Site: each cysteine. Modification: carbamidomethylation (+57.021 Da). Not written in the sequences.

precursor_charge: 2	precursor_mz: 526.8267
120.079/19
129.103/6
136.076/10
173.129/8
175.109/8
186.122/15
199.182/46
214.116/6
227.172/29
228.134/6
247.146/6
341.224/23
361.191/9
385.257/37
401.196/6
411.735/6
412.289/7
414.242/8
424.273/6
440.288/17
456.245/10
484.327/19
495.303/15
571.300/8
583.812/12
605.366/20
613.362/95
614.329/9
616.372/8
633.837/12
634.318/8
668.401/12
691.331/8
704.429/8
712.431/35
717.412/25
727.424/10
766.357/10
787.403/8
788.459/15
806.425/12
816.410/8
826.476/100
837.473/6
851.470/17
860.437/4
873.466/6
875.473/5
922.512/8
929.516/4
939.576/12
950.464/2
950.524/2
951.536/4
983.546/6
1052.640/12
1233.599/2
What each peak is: 385.257 -> y3 +PLR, 484.327 -> y4 +V, 613.362 -> y5 +E, 712.431 -> y6 +V, 826.476 -> y7 +N, 939.576 -> y8 +L, 227.172 -> b2 +LL, 341.224 -> b3 +N, 440.288 -> b4 +V, 668.401 -> b6 +EV, 199.182 -> a2, 228.134 -> internal-LN, 456.245 -> internal-LNVE
Sequence: LLNVEVPLR (0.99)
Chemical formula: C48H85N13O13
Precursor error: -0.1 ppm
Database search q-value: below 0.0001
Measured neutral mass: 1051.639 Da
Order not fixed by the main ion series: P7-R9

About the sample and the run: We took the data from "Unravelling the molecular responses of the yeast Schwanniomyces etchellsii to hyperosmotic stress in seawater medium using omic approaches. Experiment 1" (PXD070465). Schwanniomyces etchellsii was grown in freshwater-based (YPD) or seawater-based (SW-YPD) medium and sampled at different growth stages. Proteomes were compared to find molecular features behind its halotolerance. Experimental condition: organism: Schwanniomyces etchellsii; strain: CECT 11406; material: yeast cells. Peptides were generated by digestion with trypsin. Mass spectrometer: TripleTOF 6600+.